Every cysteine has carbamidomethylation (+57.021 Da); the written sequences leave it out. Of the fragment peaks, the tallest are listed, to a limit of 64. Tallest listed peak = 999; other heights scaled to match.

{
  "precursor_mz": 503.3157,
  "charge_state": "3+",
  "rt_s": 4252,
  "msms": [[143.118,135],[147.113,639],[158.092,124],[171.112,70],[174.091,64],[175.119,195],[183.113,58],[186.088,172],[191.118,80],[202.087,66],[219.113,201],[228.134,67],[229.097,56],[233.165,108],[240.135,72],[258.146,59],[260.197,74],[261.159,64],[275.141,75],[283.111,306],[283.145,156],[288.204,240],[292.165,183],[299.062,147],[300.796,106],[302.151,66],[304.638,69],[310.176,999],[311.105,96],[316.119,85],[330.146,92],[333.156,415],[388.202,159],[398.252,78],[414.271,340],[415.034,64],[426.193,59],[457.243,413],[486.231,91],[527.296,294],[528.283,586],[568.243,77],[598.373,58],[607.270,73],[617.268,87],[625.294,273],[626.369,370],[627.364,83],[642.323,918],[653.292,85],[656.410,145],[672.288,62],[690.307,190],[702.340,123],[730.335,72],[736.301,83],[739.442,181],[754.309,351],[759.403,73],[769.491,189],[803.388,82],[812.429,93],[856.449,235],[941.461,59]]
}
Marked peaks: 147.113 [y1+] | 260.197 [y2+] | 414.271 [y4+] | 656.410 [y6+] | 769.491 [y7+] | 398.252 [b3+] | 527.296 [b4+] | 626.369 [b5+] | 739.442 [b6+] | 191.118 [b3-NH3++]
First choice: RQLEVILNKPGLK [99%]
Explained intensity: 21%; Backbone bonds with an ion: 8 of 12; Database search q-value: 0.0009; Source protein: Aldo-keto reductase family 1 member D1 (Akr1d1, P31210); Observed mass: 1506.925 Da
Looks chimeric with: M(+15.99)YKEEGLNAFYK (3+, m/z 503.57): 310.176 [y2+] | 311.105 [b2+] | 457.243 [y3+] | 528.283 [y4+] | 568.243 [b4+] | 642.323 [y5+] | 754.309 [b6+] | 812.429 [y7+]

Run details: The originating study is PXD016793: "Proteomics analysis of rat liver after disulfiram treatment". Source organism: Rattus norvegicus. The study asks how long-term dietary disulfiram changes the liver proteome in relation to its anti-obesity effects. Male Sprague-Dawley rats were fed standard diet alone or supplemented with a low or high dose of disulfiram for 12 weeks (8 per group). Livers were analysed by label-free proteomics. Recorded for this sample: strain: Sprague-Dawley; material: liver; treatment: none (standard diet alone); dose: 0 mg/kg body weight; medium: standard diet; time: 12 weeks. The proteins were cleaved with trypsin. Acquisition details: instrument Q Exactive, fragmentation HCD.